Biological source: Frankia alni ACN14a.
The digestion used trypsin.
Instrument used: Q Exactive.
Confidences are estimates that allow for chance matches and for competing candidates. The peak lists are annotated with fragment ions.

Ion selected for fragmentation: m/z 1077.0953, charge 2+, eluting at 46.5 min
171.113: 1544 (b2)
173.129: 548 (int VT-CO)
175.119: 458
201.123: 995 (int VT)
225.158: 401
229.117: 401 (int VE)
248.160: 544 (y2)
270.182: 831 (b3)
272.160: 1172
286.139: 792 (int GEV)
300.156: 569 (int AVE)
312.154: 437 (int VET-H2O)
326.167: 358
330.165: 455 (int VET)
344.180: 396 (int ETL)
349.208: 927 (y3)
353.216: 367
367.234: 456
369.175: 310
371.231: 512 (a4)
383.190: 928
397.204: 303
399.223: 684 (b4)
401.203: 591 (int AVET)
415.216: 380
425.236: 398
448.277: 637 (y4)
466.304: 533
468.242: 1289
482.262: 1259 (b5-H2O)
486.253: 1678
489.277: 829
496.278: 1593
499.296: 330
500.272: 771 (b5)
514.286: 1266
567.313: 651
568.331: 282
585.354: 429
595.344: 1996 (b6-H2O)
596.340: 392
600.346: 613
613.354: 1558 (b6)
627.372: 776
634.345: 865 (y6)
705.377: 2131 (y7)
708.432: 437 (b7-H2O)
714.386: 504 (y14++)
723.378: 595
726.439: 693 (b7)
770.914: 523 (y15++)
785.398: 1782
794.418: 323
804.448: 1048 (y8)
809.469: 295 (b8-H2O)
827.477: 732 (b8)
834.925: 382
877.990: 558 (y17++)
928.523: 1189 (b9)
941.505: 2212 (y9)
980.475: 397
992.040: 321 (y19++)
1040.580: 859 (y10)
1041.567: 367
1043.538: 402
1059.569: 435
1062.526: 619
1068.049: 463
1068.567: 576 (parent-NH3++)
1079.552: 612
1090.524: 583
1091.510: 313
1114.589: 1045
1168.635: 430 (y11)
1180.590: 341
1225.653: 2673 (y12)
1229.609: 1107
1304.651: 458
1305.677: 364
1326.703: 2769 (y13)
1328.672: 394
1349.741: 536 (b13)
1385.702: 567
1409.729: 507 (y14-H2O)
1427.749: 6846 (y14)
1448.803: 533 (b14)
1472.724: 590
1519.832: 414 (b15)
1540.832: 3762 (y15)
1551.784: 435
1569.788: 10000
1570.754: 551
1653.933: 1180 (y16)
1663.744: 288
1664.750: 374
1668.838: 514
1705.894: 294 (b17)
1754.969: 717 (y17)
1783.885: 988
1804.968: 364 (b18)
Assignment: VAVETLITTGQVHVAGEVTTK (99%)
Mods: none | Elemental formula: C94H161N25O32 | Calculated mass: 2152.1739 Da | Precursor error: +1.0 ppm | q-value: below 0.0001 | From protein: S-adenosylmethionine synthase (metK, Q0RF87) | Location: 40-60